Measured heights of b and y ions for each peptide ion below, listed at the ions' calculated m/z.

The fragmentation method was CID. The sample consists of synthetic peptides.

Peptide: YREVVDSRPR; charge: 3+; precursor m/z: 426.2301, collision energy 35
[
> 272.172/31 <y2>
> 414.738/7 <y7^2>
> 449.214/2 <b3>
> 479.259/5 <y8^2>
> 548.283/4 <b4>
> 762.378/100 <b6>
]

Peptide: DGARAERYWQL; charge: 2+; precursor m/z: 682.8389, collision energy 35
[
> 553.262/2 <b9^2>
> 600.274/2 <b6>
> 609.303/2 <y4>
> 617.292/5 <b10^2>
> 625.325/100 <y10^2>
> 765.404/2 <y5>
> 965.484/2 <y7>
]

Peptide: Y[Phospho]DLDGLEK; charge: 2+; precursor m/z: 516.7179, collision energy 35
[
> 147.113/4 <y1>
> 276.155/34 <y2>
> 337.690/1 <y6^2>
> 359.064/41 <b2>
> 389.239/5 <y3>
> 395.203/17 <y7^2>
> 446.261/67 <y4>
> 472.148/30 <b3>
> 561.288/96 <y5>
> 587.175/33 <b4>
> 644.196/3 <b5>
> 674.372/100 <y6>
> 757.280/26 <b6>
> 789.399/64 <y7>
> 886.323/44 <b7>
]

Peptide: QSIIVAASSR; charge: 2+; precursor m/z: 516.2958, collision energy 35
[
> 175.119/12 <y1>
> 216.098/3 <b2>
> 246.132/4 <y5^2>
> 262.151/17 <y2>
> 295.666/2 <y6^2>
> 329.182/17 <b3>
> 349.183/44 <y3>
> 352.208/3 <y7^2>
> 408.751/4 <y8^2>
> 420.220/56 <y4>
> 442.266/48 <b4>
> 452.267/10 <y9^2>
> 491.257/71 <y5>
> 541.334/28 <b5>
> 590.326/100 <y6>
> 612.372/30 <b6>
> 683.409/32 <b7>
> 703.410/65 <y7>
> 770.441/18 <b8>
> 816.494/7 <y8>
> 857.473/6 <b9>
> 903.526/2 <y9>
]

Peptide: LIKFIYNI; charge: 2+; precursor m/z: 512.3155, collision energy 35
[
> 227.175/8 <b2>
> 246.145/10 <y2>
> 355.270/13 <b3>
> 389.747/32 <b6^2>
> 399.231/27 <y6^2>
> 409.208/27 <y3>
> 446.768/100 <b7^2>
> 455.773/71 <y7^2>
> 502.339/4 <b4>
> 522.292/2 <y4>
> 615.423/17 <b5>
> 669.361/6 <y5>
> 778.486/23 <b6>
> 797.456/38 <y6>
> 892.529/16 <b7>
> 910.540/7 <y7>
]

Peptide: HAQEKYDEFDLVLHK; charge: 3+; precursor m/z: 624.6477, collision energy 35
[
> 199.132/4 <y3^2>
> 209.103/24 <b2>
> 233.606/5 <b4^2>
> 248.666/4 <y4^2>
> 284.172/16 <y2>
> 297.653/2 <b5^2>
> 305.208/4 <y5^2>
> 337.162/6 <b3>
> 362.721/5 <y6^2>
> 379.185/21 <b6^2>
> 397.256/17 <y3>
> 436.255/7 <y7^2>
> 436.698/50 <b7^2>
> 466.204/28 <b4>
> 496.324/26 <y4>
> 500.777/15 <y8^2>
> 558.290/13 <y9^2>
> 574.754/27 <b9^2>
> 594.299/39 <b5>
> 609.408/52 <y5>
> 632.267/28 <b10^2>
> 639.822/11 <y10^2>
> 688.810/41 <b11^2>
> 703.869/16 <y11^2>
> 724.435/54 <y6>
> 738.344/46 <b12^2>
> 757.363/7 <b6>
> 768.391/12 <y12^2>
> 794.886/45 <b13^2>
> 832.420/46 <y13^2>
> 863.415/100 <b14^2>
> 867.938/73 <y14^2>
> 871.504/40 <y7>
> 872.390/74 <b7>
> 1000.546/27 <y8>
> 1001.432/22 <b8>
> 1115.573/18 <y9>
> 1148.501/2 <b9>
> 1263.528/1 <b10>
> 1278.636/5 <y10>
> 1475.680/1 <b12>
> 1588.764/4 <b13>
]

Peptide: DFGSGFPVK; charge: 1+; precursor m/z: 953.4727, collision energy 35
[
> 343.234/55 <y3>
> 407.156/1 <b4>
> 464.178/3 <b5>
> 490.302/8 <y4>
> 547.324/12 <y5>
> 611.246/14 <b6>
> 634.356/10 <y6>
> 691.377/19 <y7>
> 708.299/4 <b7>
> 807.367/13 <b8>
> 838.446/100 <y8>
]

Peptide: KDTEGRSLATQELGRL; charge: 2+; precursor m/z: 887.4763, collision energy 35
[
> 345.224/2 <y3>
> 458.309/5 <y4>
> 594.304/5 <b11^2>
> 650.870/24 <y12^2>
> 658.826/1 <b12^2>
> 687.342/4 <b6>
> 715.410/4 <y6>
> 743.878/4 <b14^2>
> 765.915/100 <y14^2>
> 774.374/18 <b7>
> 816.457/3 <y7>
> 821.929/17 <b15^2>
> 823.429/18 <y15^2>
> 958.495/1 <b9>
> 1000.579/3 <y9>
> 1087.611/7 <y10>
> 1187.601/1 <b11>
> 1316.644/6 <b12>
]

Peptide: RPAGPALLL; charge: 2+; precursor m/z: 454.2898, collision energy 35
[
> 132.102/1 <y1>
> 245.186/10 <y2>
> 254.161/2 <b2>
> 332.200/9 <b7^2>
> 388.742/100 <b8^2>
> 550.310/2 <b6>
> 663.394/26 <b7>
> 776.478/14 <b8>
]